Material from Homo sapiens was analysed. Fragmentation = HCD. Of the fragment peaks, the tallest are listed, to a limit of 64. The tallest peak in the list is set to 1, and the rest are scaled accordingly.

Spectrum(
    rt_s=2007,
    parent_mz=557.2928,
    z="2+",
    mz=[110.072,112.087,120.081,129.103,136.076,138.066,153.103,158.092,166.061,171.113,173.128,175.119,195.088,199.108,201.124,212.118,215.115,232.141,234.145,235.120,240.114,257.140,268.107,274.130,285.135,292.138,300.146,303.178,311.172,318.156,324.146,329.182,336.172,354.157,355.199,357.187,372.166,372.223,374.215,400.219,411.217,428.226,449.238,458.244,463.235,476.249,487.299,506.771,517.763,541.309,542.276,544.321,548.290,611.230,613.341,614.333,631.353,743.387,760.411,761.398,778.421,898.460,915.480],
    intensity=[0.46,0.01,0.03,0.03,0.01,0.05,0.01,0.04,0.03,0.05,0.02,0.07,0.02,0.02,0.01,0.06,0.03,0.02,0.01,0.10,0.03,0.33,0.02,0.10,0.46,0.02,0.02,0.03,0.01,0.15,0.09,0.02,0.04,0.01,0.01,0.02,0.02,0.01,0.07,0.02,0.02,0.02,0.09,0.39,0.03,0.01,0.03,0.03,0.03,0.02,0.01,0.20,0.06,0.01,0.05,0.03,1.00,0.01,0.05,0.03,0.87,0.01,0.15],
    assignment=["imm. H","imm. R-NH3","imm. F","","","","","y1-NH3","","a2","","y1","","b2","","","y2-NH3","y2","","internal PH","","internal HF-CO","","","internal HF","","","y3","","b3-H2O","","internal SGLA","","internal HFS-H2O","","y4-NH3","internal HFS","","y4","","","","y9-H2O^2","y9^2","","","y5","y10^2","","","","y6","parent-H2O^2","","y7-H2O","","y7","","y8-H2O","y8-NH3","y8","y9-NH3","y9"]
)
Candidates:
1. TPHFSGLAAGR (confidence 99%)
PTMs: none
Precursor error: -1.5 ppm
Matched intensity: 86%
Protein match: Elongation factor Tu, mitochondrial (TUFM, P49411)
Organism: Homo sapiens
Precursor neutral mass: 1112.571 Da